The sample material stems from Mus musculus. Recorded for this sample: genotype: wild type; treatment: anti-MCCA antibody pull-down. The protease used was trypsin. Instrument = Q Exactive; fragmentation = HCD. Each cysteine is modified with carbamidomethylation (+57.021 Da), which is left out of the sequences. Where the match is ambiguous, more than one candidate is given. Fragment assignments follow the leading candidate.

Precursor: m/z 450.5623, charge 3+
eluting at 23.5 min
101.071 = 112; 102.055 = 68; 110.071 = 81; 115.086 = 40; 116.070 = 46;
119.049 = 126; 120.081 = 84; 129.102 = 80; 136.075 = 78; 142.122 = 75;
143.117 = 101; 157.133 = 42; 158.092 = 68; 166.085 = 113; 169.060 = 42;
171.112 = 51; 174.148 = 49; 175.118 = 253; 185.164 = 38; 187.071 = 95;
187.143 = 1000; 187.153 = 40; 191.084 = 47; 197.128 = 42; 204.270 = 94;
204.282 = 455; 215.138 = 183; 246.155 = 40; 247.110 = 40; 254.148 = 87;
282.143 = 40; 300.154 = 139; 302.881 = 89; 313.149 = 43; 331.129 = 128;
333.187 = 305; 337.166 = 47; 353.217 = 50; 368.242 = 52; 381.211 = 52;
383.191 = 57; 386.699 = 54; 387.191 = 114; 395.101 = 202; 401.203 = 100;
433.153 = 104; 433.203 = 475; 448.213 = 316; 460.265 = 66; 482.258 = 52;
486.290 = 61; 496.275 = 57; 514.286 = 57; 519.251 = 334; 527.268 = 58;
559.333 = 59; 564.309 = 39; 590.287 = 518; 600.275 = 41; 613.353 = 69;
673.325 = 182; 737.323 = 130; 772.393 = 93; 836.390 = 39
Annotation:
175.118 y1 +R
246.155 y2 +A
333.187 y3 +S
448.213 y4 +D
519.251 y5 +A
590.287 y6 +A
737.323 y7 +M(+15.99)
836.390 y8 +V
215.138 b2 +TI
401.203 b4 +EG
514.286 b5 +I
613.353 b6 +V
158.092 y1-NH3
673.325 y7-CH4SO
772.393 y8-CH4SO
197.128 b2-H2O
383.191 b4-H2O
496.275 b5-H2O
187.143 a2
486.290 a5
143.117 internal-GI-CO
169.060 internal-EG-H2O
171.112 internal-GI
187.071 internal-EG
247.110 internal-VM(+15.99)
282.143 internal-IEG-H2O
300.154 internal-IEG
102.055 imm(E)
Call: TIEGIVM(+15.99)AADSAR
P(correct): 99%
Next best: none close
Monoisotopic mass: 1348.6657 Da
Mass error: -0.4 ppm
Bond coverage: 10 of 12
Precursor neutral mass: 1348.665 Da